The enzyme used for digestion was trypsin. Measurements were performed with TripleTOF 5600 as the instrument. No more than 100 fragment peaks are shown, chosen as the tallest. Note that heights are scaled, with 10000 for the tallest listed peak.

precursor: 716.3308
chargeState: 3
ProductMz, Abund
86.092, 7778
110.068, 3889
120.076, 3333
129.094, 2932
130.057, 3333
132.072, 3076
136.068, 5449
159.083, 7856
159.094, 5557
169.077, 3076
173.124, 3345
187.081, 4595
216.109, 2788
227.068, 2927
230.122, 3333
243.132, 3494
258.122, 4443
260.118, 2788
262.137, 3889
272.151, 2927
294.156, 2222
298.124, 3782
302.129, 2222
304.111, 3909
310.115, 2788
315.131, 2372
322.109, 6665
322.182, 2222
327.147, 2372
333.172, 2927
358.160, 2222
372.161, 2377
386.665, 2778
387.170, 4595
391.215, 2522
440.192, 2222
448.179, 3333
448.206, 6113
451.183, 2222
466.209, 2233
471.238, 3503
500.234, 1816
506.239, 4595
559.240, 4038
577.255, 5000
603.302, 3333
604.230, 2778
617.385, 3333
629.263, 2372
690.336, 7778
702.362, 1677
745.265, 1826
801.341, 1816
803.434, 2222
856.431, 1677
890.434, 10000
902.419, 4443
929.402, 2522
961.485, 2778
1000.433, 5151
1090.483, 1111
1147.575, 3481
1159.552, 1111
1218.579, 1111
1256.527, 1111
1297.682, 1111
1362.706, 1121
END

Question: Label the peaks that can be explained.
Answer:
159.094 immonium W
262.137 y2
322.182 b3
333.172 y3
358.160 internal IED
391.215 b4-H3PO4
448.206 y4
506.239 b5-H3PO4
559.240 y5-H2O
577.255 y5
629.263 b11²⁺
690.336 y6
702.362 b7-H3PO4
890.434 y8
961.485 y9
1000.433 b9
1147.575 y10
1159.552 b11-H3PO4
1218.579 y11

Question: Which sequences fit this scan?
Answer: ALHS[+79.9663]DPVEAWASIIEDADK
Probability correct: 99%
Other possibilities: none close

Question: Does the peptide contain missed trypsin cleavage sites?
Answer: Missed sites: 0.